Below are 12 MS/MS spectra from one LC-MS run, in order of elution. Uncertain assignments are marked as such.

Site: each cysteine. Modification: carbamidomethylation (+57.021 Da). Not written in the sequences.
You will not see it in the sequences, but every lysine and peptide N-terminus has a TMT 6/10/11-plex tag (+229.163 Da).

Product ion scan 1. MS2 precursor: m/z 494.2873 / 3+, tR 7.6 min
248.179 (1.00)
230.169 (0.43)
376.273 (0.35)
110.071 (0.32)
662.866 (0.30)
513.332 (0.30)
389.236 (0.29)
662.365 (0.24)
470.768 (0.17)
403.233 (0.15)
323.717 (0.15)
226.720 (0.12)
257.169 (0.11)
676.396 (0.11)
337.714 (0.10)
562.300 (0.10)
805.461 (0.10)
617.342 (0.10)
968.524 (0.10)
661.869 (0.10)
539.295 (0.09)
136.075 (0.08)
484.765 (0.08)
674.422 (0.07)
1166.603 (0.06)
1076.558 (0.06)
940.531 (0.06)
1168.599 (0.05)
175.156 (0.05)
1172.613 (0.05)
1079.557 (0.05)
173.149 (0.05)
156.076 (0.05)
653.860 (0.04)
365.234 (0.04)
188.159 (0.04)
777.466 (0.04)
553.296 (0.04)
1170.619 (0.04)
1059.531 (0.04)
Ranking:
- LSLDFYHK (probable)
Modified residues: only the fixed ones; Calculated monoisotopic mass: 1479.8491 Da; Precursor mass error: -6.1 ppm; Matched intensity: 36%
Fragment annotation: imm(H) 110.071; imm(Y) 136.075; intact tag 230.169; y2²⁺ 257.169; y1 376.273; y2 513.332; b7²⁺ 553.296; y3 676.396; a5 777.466; b5 805.461; a6 940.531; b6 968.524

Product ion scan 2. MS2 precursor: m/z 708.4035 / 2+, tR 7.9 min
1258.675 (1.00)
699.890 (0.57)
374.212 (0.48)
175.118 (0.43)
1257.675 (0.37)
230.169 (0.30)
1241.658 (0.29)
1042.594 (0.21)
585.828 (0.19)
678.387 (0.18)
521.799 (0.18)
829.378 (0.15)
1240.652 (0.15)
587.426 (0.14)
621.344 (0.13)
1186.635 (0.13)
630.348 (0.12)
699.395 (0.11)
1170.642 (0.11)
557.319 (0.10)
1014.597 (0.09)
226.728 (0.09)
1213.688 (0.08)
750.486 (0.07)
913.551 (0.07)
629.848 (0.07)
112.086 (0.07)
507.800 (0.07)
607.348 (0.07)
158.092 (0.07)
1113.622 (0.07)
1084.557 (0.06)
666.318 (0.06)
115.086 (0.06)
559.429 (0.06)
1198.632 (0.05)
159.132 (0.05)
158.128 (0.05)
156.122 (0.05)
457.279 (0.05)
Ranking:
- KYYEAGAR (secure)
Modified residues: only the fixed ones; Calculated monoisotopic mass: 1414.7974 Da; Precursor mass error: -3.5 ppm; Matched intensity: 55%
Fragment annotation: imm(R-NH3) 112.086; y1-NH3 158.092; y1 175.118; intact tag 230.169; y4 374.212; b4²⁺ 521.799; b5²⁺ 557.319; a1 559.429; b6²⁺ 585.828; b1 587.426; b7²⁺ 621.344; y6 666.318; precursor-H2O²⁺ 699.395; precursor-NH3²⁺ 699.890; b2 750.486; y7 829.378; b3 913.551; a4 1014.597; b4 1042.594; b5 1113.622; b6 1170.642

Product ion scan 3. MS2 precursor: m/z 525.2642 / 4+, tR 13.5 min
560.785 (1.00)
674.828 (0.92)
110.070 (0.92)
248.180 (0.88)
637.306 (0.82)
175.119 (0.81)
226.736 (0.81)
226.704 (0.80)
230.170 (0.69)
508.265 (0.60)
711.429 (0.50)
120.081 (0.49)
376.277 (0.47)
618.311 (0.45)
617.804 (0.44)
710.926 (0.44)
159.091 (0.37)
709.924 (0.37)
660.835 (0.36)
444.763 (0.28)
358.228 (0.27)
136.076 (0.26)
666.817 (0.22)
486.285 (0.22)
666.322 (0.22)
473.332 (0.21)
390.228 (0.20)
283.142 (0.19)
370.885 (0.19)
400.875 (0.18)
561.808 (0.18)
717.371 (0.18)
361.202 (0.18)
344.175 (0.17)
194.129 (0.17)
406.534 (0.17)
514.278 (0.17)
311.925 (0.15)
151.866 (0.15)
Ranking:
- QQHRPEDNNIEFWR (secure)
Modified residues: only the fixed ones; Calculated monoisotopic mass: 2097.0343 Da; Precursor mass error: -3.2 ppm; Matched intensity: 56%
Fragment annotation: imm(H) 110.070; imm(F) 120.081; imm(W) 159.091; y1 175.119; intact tag 230.170; y2-NH3 344.175; b1 358.228; y2 361.202; b4²⁺ 390.228; b2 486.285; y3 508.265; b7²⁺ 560.785; b8²⁺ 617.804; b8²⁺ 13C 618.311; y4 637.306; b9-NH3²⁺ 666.322; b9-NH3²⁺ 13C 666.817; b9²⁺ 674.828

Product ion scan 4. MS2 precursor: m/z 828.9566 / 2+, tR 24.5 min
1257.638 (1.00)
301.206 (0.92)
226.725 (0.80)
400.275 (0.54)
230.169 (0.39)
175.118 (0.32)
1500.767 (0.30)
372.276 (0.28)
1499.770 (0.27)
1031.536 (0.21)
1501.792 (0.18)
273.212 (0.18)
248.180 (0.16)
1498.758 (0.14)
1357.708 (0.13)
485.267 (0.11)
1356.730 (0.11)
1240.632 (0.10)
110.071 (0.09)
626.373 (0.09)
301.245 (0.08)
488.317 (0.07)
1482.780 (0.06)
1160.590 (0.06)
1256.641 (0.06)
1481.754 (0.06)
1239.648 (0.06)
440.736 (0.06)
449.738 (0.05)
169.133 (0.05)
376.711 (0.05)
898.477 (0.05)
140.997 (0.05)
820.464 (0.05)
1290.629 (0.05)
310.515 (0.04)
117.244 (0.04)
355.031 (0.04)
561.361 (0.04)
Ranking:
- AVPEGSQAAESLLR (secure)
Modified residues: only the fixed ones; Calculated monoisotopic mass: 1655.9045 Da; Precursor mass error: -3.6 ppm; Matched intensity: 60%; Source protein: Acetyl-coenzyme A carboxylase carboxyl transferase subunit beta, chloroplastic (accD, P56765)
Fragment annotation: y1 175.118; intact tag 230.169; a1 273.212; b1 301.206; a2 372.276; b2 400.275; y4 488.317; b4 626.373; b7 898.477; y10 1031.536; y11 1160.590; y12-NH3 1240.632; b11 1256.641; y12 1257.638; y13 1356.730; b13 1482.780

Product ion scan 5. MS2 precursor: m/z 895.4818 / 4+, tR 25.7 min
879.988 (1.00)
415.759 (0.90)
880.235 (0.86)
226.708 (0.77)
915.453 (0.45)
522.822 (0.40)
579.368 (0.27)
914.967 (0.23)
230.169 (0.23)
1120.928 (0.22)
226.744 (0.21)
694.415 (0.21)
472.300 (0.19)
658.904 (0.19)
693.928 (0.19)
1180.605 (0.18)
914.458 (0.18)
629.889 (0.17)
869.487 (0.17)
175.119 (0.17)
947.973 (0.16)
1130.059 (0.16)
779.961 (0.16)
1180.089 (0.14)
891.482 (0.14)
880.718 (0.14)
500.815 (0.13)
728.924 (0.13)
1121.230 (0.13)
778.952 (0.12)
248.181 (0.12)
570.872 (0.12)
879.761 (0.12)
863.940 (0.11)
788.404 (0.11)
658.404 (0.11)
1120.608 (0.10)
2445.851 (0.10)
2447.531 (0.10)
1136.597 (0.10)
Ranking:
- KQDITITGASTLPKDEVDTM[Oxidation]VQEAER (probable)
Modified residues: oxidation on M20; Calculated monoisotopic mass: 3577.9118 Da; Precursor mass error: -3.8 ppm; Matched intensity: 34%
Fragment annotation: y1 175.119; intact tag 230.169; b3²⁺ 415.759; b4²⁺ 472.300; b5²⁺ 522.822; b6²⁺ 579.368; b7²⁺ 629.889; b8²⁺ 658.404; b9²⁺ 693.928; b10-NH3²⁺ 728.924; b11-H2O²⁺ 778.952; y8-CH4SO 915.453

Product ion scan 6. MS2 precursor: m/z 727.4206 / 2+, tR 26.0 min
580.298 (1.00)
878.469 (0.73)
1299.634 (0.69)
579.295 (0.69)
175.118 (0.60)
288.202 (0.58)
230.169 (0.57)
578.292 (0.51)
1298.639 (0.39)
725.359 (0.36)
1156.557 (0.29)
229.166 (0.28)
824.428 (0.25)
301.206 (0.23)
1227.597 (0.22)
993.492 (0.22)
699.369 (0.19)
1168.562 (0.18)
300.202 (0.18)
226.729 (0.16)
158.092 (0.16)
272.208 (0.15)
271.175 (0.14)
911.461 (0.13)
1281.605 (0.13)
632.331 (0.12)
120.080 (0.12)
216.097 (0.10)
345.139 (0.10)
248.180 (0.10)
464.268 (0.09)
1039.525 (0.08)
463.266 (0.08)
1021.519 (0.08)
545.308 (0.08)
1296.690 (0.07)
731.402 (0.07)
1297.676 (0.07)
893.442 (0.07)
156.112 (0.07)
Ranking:
- SVEEYLAGK (favoured)
- SHGIVVAADSIR (outside chance)
Fragment annotation (best match): intact tag 230.169; b3 545.308; b7 1021.519

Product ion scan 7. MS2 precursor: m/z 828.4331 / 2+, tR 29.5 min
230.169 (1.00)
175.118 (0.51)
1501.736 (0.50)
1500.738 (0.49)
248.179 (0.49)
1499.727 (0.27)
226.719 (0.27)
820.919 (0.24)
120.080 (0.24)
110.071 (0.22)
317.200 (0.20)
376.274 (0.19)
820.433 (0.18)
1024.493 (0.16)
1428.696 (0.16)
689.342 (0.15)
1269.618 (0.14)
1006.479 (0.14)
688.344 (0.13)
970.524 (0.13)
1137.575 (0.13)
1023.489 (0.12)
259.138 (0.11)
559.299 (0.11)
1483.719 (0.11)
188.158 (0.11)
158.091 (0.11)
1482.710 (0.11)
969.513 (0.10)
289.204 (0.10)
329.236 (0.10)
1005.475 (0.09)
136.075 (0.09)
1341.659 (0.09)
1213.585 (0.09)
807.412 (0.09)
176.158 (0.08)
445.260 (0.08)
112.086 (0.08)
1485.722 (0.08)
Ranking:
- SQNEFTSIMLTR (secure)
Modified residues: only the fixed ones; Calculated monoisotopic mass: 1654.8551 Da; Precursor mass error: -2.1 ppm; Matched intensity: 37%
Fragment annotation: imm(R-NH3) 112.086; imm(F) 120.080; y1-NH3 158.091; y1 175.118; intact tag 230.169; y2-NH3 259.138; a1 289.204; b1 317.200; b2 445.260; b3 559.299; b4 688.344; b7-H2O 1005.475; b7 1023.489

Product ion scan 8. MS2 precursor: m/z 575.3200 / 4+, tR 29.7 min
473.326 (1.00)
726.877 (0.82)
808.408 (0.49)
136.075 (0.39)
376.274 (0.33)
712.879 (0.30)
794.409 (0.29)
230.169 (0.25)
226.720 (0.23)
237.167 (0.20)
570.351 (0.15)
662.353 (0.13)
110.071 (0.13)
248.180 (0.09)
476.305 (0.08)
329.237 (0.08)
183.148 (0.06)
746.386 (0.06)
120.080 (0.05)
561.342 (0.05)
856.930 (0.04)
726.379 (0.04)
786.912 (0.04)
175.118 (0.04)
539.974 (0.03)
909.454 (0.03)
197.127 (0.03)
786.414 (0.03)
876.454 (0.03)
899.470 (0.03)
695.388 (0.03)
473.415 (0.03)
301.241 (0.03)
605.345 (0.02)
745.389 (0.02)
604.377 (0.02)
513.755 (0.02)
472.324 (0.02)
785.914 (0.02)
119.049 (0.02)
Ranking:
- VFTSSTSLRDEYPIPK (secure)
Modified residues: only the fixed ones; Calculated monoisotopic mass: 2297.2673 Da; Precursor mass error: -7.1 ppm; Matched intensity: 68%
Fragment annotation: imm(F) 120.080; imm(Y) 136.075; intact tag 230.169; y2²⁺ 237.167; a1 301.241; b1 329.237; y1 376.274; y2 473.326; b2 476.305; b10²⁺ 662.353; b11²⁺ 726.877; b12²⁺ 808.408; b13²⁺ 856.930

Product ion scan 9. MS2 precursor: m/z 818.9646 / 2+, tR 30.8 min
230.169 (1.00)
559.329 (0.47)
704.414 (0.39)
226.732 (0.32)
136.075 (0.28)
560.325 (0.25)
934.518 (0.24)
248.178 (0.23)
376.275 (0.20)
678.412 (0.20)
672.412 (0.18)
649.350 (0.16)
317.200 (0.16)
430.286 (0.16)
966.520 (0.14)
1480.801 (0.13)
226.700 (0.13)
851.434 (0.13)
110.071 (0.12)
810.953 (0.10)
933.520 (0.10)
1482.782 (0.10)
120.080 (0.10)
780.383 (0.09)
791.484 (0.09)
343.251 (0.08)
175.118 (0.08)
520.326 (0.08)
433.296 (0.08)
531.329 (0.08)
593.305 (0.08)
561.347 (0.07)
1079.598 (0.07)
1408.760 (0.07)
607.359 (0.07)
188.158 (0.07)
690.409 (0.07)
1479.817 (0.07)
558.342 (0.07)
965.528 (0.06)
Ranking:
- SLEIFNPSSGK (secure)
Modified residues: only the fixed ones; Calculated monoisotopic mass: 1635.9238 Da; Precursor mass error: -5.6 ppm; Matched intensity: 52%
Fragment annotation: imm(F) 120.080; intact tag 230.169; b1 317.200; y1 376.275; b2 430.286; y2 433.296; y3 520.326; a3 531.329; b3 559.329; b3 13C 560.325; y4 607.359; b4 672.412; y5 704.414; b6 933.520; y7 965.528

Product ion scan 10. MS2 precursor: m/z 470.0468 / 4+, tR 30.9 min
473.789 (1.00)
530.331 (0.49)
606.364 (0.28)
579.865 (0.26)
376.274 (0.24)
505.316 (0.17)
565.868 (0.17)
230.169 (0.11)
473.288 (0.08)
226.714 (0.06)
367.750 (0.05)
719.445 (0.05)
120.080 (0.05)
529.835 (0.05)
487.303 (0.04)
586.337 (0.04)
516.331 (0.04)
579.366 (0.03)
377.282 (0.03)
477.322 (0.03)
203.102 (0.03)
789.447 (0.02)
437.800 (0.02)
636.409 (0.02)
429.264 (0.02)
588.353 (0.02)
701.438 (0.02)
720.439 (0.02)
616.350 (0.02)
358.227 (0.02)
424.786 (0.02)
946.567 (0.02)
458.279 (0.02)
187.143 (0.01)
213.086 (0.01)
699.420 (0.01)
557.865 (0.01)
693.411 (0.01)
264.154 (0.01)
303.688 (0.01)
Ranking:
- FKPDLVITEK (secure)
Modified residues: only the fixed ones; Calculated monoisotopic mass: 1876.1642 Da; Precursor mass error: -3.3 ppm; Matched intensity: 80%
Fragment annotation: imm(F) 120.080; int. PD 213.086; intact tag 230.169; y3²⁺ 303.688; b2²⁺ 367.750; y1 376.274; y1 13C 377.282; b4²⁺ 473.789; y2-H2O 487.303; y2 505.316; b5²⁺ 530.331; b6²⁺ 579.865; y3-H2O 588.353; y3 606.364; b7²⁺ 636.409; y4-H2O 701.438; y4 719.445; y4 13C 720.439; b4 946.567

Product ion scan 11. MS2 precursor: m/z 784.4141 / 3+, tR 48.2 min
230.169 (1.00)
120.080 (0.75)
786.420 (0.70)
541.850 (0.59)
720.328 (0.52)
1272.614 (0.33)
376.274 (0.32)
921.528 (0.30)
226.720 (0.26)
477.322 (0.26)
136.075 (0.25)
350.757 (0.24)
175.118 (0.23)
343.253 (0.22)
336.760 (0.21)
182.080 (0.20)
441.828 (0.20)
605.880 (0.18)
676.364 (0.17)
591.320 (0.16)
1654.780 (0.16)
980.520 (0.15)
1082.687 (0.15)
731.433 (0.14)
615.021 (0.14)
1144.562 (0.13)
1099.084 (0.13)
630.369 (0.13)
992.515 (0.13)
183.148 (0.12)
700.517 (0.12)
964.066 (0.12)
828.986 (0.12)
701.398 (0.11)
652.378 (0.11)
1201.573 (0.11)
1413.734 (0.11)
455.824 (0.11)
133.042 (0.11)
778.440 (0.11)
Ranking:
- GLETFSQLCAFDYITK (probable)
Modified residues: only the fixed ones; Calculated monoisotopic mass: 2350.2285 Da; Precursor mass error: -3.4 ppm; Matched intensity: 32%; Source protein: Beta-hexosaminidase 1 (HEXO1, A7WM73)
Fragment annotation: imm(F) 120.080; imm(C(cam)) 133.042; imm(Y) 136.075; y2-H2O²⁺ 230.169; y1 376.274; y2 477.322; b4 630.369; precursor-H2O³⁺ 778.440; b7 992.515

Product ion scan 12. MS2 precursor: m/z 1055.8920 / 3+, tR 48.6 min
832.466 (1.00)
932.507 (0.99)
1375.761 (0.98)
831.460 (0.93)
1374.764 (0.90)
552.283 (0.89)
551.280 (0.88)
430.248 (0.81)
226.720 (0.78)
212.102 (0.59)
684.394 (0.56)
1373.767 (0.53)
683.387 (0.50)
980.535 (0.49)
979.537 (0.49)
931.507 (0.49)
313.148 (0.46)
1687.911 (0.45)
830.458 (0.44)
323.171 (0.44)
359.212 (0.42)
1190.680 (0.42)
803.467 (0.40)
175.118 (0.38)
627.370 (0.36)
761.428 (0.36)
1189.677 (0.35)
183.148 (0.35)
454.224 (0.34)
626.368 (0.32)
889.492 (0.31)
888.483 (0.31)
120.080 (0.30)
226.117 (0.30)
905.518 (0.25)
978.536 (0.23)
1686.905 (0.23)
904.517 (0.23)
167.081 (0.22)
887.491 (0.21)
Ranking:
- EAPVGFTPPQLDPNTPSPIFAGSTGGLLR (probable)
Modified residues: only the fixed ones; Calculated monoisotopic mass: 3164.6709 Da; Precursor mass error: -5.3 ppm; Matched intensity: 35%
Fragment annotation: imm(F) 120.080; y1 175.118; int. PNT 313.148; int. PPQ 323.171; b1 359.212; b2 430.248; int. PQLD 454.224; int. PPQLD 551.280; b4 626.368; b5 683.387; b6 830.458; y9 831.460; b7 931.507; y10 978.536

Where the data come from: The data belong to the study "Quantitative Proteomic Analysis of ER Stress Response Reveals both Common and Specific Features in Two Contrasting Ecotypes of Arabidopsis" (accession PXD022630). This sample is of Arabidopsis thaliana origin. Whole 9-day-old seedlings treated 12 h with 5 µg/mL tunicamycin or untreated; urea lysis, TCA precipitation, trypsin digestion, TMT labelling, high-pH reverse-phase fractionation, nanoLC-MS/MS on Q Exactive Plus. Sample details: material: whole seedlings. The digest was prepared with trypsin. Fragmentation technique: HCD.